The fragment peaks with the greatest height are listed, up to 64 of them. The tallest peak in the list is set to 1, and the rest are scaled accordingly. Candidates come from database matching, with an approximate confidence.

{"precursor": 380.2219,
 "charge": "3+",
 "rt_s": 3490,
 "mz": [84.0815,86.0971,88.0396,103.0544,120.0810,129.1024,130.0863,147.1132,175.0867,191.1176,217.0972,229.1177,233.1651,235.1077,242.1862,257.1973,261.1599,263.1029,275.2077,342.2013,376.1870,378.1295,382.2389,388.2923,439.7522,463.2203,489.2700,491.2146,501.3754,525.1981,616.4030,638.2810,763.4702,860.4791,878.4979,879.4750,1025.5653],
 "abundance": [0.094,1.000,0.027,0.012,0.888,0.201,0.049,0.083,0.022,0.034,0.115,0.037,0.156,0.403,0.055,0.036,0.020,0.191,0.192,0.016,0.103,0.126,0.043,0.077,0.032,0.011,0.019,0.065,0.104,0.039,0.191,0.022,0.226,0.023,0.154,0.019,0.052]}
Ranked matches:
* IFDFDLIKK (confidence 0.99)
Calculated mass: 1137.6434 Da; Precursor mass error: +0.4 ppm; Cleavages seen: 8 of 8; From protein: Phosphoglucomutase (SMACR_04221, A0A8S8ZTC5); Protein positions: 193-201
Interpreted peaks:
mz,ion
84.0815,K-NH3 immonium
86.0971,L/I immonium
88.0396,D immonium
120.0810,F immonium
129.1024,y1-H2O
130.0863,y1-NH3
147.1132,y1
229.1177,internal DL
233.1651,a2
235.1077,internal FD-CO
242.1862,internal IK
257.1973,y2-H2O
261.1599,b2
263.1029,internal FD
275.2077,y2
342.2013,internal DLI
376.1870,b3
378.1295,internal DFD
382.2389,y6²⁺
388.2923,y3
439.7522,y7²⁺
489.2700,internal FDLI
491.2146,internal DFDL
501.3754,y4
525.1981,internal FDFD
616.4030,y5
638.2810,b5
763.4702,y6
860.4791,y7-H2O
878.4979,y7
1025.5653,y8

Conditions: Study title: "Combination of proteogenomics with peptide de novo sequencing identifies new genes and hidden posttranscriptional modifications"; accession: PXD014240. The biological source of the sample is Sordaria macrospora. Experimental condition: strain: R19027 (wild type); genotype: wild type; genome: PRJNA391581; material: mycelium; time: 7 days; medium: BMM liquid medium; method: trypsin digestion, pH 8. Protease: trypsin.